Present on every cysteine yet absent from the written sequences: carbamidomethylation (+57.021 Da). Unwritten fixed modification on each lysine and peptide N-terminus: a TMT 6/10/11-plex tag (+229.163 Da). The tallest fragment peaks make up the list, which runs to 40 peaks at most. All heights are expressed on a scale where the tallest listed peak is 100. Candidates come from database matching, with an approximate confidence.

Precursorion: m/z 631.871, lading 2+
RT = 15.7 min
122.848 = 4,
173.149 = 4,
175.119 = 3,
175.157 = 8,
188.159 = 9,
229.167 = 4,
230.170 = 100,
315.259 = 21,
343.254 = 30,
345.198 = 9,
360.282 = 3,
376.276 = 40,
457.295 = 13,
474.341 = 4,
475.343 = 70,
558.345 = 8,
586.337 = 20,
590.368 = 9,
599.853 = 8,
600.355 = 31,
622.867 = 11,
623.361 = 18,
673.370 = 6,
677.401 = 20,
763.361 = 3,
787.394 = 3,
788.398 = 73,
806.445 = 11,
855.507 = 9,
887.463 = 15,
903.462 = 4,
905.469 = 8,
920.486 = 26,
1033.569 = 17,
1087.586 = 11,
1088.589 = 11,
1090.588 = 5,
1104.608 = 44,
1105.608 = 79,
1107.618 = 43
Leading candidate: LNESDVK (99%)
Modified residues: only the fixed ones
Elemental formula: C49[13C]8H97N11[15N]2O18
Calculated monoisotopic mass: 1261.7284 Da
Matched intensity: 61%
Bonds covered: 6 of 6
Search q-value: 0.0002
Order not shown by the fragments: none
Identified fragments: y1 = 376.276, y2 = 475.343, y3 = 590.368, y4 = 677.401, y5 = 806.445, y6 = 920.486, b1 = 343.254, b2 = 457.295, b3 = 586.337, b4 = 673.370, b5 = 788.398, b6 = 887.463, y6-NH3 = 903.462, a1 = 315.259, a3 = 558.345, prec-H2O++ = 622.867, prec-NH3++ = 623.361, intact tag = 230.170

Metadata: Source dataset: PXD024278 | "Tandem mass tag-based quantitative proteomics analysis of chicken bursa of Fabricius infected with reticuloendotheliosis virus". The origin of the sample is Gallus gallus. Recorded for this sample: strain: specific-pathogen-free chicken; material: bursa of Fabricius; fraction: 5. Protein digestion was performed with trypsin. The mass spectrometer used was Q Exactive Plus, with HCD as the fragmentation method.